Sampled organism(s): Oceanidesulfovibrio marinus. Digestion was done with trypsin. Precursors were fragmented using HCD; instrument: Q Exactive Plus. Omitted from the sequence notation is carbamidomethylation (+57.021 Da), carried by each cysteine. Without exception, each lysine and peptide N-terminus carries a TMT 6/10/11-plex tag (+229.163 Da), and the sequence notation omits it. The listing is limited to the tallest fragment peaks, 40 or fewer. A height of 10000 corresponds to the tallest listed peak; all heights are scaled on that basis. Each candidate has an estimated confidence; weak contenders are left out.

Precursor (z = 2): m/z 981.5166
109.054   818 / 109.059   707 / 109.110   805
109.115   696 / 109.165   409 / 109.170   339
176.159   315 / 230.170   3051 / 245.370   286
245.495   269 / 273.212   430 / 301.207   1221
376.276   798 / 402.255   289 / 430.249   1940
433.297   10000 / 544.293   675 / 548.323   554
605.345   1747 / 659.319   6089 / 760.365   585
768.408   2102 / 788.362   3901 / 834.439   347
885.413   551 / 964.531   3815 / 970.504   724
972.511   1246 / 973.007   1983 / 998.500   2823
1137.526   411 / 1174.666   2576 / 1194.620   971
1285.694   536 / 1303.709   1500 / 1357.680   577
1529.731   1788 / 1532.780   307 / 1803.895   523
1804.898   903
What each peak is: 376.276 [y1 +K] | 433.297 [y2 +G] | 548.323 [y3 +D] | 605.345 [y4 +G] | 768.408 [y5 +Y] | 964.531 [y7 +PV] | 1174.666 [y9 +PL] | 1303.709 [y10 +E] | 1532.780 [y12 +ND] | 301.207 [b1 +A] | 430.249 [b2 +E] | 544.293 [b3 +N] | 659.319 [b4 +D] | 788.362 [b5 +E] | 885.413 [b6 +P] | 998.500 [b7 +L] | 1194.620 [b9 +PV] | 1357.680 [b10 +Y] | 1529.731 [b12 +GD] | 1285.694 [y10-H2O] | 273.212 [a1] | 402.255 [a2] | 760.365 [a5] | 970.504 [a7] | 972.511 [p-H2O++] | 973.007 [p-NH3++] | 230.170 [tag ion]
Plausible peptides:
1. AENDEPLPVYGDGK | 99%
Formula: C81[13C]8H138N18[15N]2O29; Calculated monoisotopic mass: 1961.0148 Da; Precursor mass error: +2.0 ppm; Matched intensity: 89%; Bond coverage: 12 of 13; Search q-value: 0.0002; Observed mass: 1961.019 Da; Residues the ladder does not order: P8-V9